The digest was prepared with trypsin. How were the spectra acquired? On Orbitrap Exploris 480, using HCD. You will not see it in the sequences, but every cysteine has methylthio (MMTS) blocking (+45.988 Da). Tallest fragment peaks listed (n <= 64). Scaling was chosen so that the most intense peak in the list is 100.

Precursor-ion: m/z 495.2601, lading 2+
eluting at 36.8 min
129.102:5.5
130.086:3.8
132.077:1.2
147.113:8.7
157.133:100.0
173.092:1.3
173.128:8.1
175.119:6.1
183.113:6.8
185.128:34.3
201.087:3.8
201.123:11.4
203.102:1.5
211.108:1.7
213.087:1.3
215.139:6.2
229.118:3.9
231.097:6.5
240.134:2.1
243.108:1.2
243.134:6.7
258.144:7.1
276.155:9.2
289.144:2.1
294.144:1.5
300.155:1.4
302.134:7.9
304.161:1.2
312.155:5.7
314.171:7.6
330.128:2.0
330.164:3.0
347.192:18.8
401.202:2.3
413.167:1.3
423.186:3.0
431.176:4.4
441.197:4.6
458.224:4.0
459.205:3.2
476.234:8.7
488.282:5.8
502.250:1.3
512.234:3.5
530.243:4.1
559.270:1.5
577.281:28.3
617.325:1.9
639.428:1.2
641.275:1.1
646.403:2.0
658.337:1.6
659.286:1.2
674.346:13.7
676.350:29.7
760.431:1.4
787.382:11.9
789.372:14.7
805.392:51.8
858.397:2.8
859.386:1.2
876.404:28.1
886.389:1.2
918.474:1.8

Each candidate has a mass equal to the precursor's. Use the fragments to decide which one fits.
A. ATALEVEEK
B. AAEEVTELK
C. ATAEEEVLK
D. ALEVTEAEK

Candidate D. Matched b and y ions per candidate: 4 for A, 2 for B, 3 for C and 11 for D.

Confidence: 0.99
Labelled peaks: 129.102 [y1-18]; 130.086 [y1-17]; 147.113 [y1]; 157.133 [a2]; 173.092 [int. EA-28]; 185.128 [b2]; 201.087 [int. EA]; 203.102 [int. TE-28]; 211.108 [int. EV-18]; 213.087 [int. TE-18]; 215.139 [int. LE-28]; 229.118 [int. EV]; 231.097 [int. TE]; 243.134 [int. LE]; 258.144 [y2-18]; 276.155 [y2]; 289.144 [y5^2]; 302.134 [int. TEA]; 314.171 [b3]; 330.128 [int. EAE]; 330.164 [y3-17]; 347.192 [y3]; 401.202 [int. VTEA]; 431.176 [int. TEAE]; 458.224 [y4-18]; 459.205 [y4-17]; 476.234 [y4]; 559.270 [y5-18]; 577.281 [y5]; 658.337 [y6-18]; 676.350 [y6]; 787.382 [y7-18]; 805.392 [y7]; 918.474 [y8]
Another precursor seems to contribute: ISDGEALER (2+), giving 175.119 [y1]; 201.123 [b2]; 304.161 [y2]; 488.282 [y4]; 617.325 [y5]; 674.346 [y6]; 789.372 [y7]; 876.404 [y8]